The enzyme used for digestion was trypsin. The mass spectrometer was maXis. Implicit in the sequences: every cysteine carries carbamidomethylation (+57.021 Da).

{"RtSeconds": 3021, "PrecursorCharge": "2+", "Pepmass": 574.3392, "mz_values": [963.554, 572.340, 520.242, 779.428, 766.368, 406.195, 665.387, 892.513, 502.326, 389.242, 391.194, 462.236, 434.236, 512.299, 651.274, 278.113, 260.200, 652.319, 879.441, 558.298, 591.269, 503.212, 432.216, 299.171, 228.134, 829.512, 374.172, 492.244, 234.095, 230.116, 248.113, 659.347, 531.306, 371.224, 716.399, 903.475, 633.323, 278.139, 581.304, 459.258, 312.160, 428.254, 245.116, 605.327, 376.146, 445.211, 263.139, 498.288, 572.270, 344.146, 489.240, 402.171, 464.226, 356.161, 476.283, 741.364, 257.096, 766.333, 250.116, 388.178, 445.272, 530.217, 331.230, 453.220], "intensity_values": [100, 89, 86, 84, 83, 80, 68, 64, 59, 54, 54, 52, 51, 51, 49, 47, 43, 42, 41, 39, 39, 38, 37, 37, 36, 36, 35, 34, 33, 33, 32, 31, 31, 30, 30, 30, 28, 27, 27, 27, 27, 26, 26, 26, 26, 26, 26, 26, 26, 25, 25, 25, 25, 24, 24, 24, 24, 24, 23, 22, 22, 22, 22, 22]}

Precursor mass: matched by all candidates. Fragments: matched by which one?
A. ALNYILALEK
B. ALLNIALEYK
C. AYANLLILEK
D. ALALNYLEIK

It's D: ALALNYLEIK. b and y ions matched in the spectrum: 4 for A, 1 for B, 2 for C and 7 for D.

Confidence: 99%
Peak annotations:
260.200 → y(2)
389.242 → y(3)
502.326 → y(4)
665.387 → y(5)
779.428 → y(6)
892.513 → y(7)
963.554 → y(8)
371.224 → y(3)-H2O
299.171 → internal ALN
406.195 → internal YLE
462.236 → internal ALNY
520.242 → internal NYLE